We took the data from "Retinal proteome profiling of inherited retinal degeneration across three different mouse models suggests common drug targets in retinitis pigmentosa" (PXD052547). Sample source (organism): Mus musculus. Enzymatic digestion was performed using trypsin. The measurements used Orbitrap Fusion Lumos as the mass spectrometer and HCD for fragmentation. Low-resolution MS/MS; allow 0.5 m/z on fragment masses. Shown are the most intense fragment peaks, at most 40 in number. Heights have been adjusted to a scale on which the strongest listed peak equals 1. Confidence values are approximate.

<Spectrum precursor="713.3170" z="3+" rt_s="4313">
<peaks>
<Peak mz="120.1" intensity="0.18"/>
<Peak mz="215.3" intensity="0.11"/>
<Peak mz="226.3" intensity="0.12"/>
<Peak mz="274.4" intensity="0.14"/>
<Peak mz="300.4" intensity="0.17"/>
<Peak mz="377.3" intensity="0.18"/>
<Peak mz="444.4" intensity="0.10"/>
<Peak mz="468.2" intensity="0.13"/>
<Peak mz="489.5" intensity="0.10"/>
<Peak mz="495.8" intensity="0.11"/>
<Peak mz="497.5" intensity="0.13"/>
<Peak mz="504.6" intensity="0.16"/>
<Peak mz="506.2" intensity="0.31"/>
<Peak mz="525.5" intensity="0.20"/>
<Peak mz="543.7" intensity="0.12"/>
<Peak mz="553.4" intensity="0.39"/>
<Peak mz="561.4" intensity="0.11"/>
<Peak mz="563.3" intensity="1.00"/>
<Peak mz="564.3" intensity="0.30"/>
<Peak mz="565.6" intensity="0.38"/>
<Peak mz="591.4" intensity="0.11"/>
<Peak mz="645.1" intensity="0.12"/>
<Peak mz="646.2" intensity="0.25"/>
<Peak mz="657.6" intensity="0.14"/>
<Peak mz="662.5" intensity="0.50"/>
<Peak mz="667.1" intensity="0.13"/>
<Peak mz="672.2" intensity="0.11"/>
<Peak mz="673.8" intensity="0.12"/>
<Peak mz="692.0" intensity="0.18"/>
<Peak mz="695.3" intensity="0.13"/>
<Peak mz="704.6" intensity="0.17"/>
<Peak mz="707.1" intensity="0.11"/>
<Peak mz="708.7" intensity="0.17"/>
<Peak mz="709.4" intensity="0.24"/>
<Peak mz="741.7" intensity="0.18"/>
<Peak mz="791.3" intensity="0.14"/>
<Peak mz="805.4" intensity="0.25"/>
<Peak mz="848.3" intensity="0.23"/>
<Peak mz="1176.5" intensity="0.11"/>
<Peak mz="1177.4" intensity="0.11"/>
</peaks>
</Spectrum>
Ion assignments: 377.3 -> y3 +AMR, 506.2 -> y4 +E, 563.3 -> y5 +G, 662.5 -> y6 +V, 791.3 -> y7 +E, 848.3 -> y8 +G, 565.6 -> y11(2+) +PAL, 553.4 -> b10(2+), 1176.5 -> b11 +A, 673.8 -> b13(2+) +LG, 672.2 -> b6-H2O, 707.1 -> prec-H2O(3+), 120.1 -> imm(F), 564.3 -> y5 iso1, 1177.4 -> b11 iso1
What it could be:
1) ELGDDC[Carbamidomethyl]NFGPALGEVGEAMR picked at isotope +1, 0.85
Modified residues: carbamidomethylation on C6; Elemental formula: C88H137N25O33S2; Monoisotopic mass: 2135.9252 Da; Observed mass: 2136.929 Da (M+1 peak)